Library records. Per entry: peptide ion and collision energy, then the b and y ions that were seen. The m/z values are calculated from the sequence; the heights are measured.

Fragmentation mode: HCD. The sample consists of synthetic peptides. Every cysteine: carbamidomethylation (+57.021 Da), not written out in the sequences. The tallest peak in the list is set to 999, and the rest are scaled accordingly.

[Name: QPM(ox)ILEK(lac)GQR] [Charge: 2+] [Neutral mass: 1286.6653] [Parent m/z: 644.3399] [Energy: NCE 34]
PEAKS
[175.119, 459] y1
[226.119, 104] b2
[303.178, 57] y2
[360.199, 299] y3
[560.315, 396] y4
[689.358, 765] y5
[802.442, 999] y6
[915.526, 326] y7
[1062.561, 154] y8

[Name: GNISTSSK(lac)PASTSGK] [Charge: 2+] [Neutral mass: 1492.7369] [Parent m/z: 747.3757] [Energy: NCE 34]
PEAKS
[147.113, 145] y1
[172.072, 435] b2
[204.134, 57] y2
[285.156, 114] b3
[291.166, 103] y3
[372.188, 91] b4
[392.214, 110] y4
[479.246, 135] y5
[647.336, 999] y7
[847.452, 169] y8
[934.484, 205] y9
[1021.516, 275] y10
[1122.564, 244] y11
[1209.596, 318] y12

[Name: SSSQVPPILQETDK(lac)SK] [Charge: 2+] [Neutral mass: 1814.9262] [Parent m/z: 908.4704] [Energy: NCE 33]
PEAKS
[147.113, 105] y1
[175.071, 110] b2
[234.145, 30] y2
[390.162, 146] b4
[434.261, 37] y3
[489.230, 98] b5
[615.832, 36] y10^2
[650.336, 58] y5
[664.359, 512] y11^2
[779.378, 38] y6
[821.438, 115] y14^2
[907.437, 68] y7
[1020.521, 84] y8
[1133.605, 24] y9
[1230.658, 111] y10
[1327.710, 999] y11
[1426.779, 28] y12

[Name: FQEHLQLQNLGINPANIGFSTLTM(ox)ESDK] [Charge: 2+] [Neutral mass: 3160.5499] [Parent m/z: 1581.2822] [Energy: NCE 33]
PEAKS
[405.177, 180] b3
[478.214, 217] y4
[542.236, 549] b4
[655.320, 630] b5
[726.297, 321] y6
[783.378, 999] b6
[896.462, 416] b7
[940.429, 184] y8
[1024.521, 313] b8
[1027.461, 212] y9
[1138.564, 249] b9
[1231.551, 301] y11
[1251.648, 313] b10
[1308.670, 299] b11

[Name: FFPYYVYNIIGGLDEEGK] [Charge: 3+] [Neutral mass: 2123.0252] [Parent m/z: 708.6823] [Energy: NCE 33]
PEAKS
[147.113, 29] y1
[204.134, 103] y2
[295.144, 91] b2
[333.177, 107] y3
[345.669, 5] y6^2
[392.197, 18] b3
[462.219, 120] y4
[555.260, 13] b4
[577.246, 159] y5
[654.328, 13] y12^2
[690.330, 72] y6
[718.324, 48] b5
[747.352, 182] y7
[804.373, 999] y8
[817.392, 110] b6
[915.451, 18] y16^2
[917.457, 442] y9
[980.455, 42] b7
[1030.542, 52] y10
[1094.498, 43] b8
[1144.584, 48] y11
[1207.582, 21] b9
[1307.648, 44] y12
[1406.716, 12] y13
[1569.780, 14] y14

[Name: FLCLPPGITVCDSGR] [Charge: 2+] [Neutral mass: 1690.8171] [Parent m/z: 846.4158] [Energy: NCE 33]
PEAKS
[175.119, 169] y1
[232.140, 41] y2
[261.160, 345] b2
[319.172, 278] y3
[421.190, 639] b3
[434.199, 40] y4
[531.256, 106] y10^2
[579.782, 391] y11^2
[594.230, 85] y5
[794.346, 124] y7
[907.430, 46] y8
[964.452, 130] y9
[1061.504, 276] y10
[1158.557, 999] y11
[1271.641, 70] y12

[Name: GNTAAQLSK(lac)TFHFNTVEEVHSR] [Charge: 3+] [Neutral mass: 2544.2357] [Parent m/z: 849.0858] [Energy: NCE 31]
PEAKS
[172.072, 449] b2
[175.119, 785] y1
[262.151, 149] y2
[273.119, 713] b3
[344.156, 410] b4
[399.210, 333] y3
[415.194, 308] b5
[428.220, 82] y7^2
[472.246, 41] b9^2
[498.278, 371] y4
[609.299, 37] y10^2
[627.321, 279] y5
[656.336, 84] b7
[677.829, 152] y11^2
[743.368, 105] b8
[756.363, 340] y6
[801.887, 73] y13^2
[845.913, 49] b15^2
[901.945, 49] y14^2
[945.461, 999] y15^2
[956.480, 69] y8
[1002.003, 953] y16^2
[1066.032, 441] y17^2
[1070.522, 397] y9
[1101.551, 670] y18^2
[1137.069, 259] y19^2
[1187.593, 42] y20^2
[1191.600, 40] b11
[1217.591, 483] y10
[1354.650, 312] y11
[1501.718, 77] y12
[1602.766, 93] y13
[1889.914, 31] y15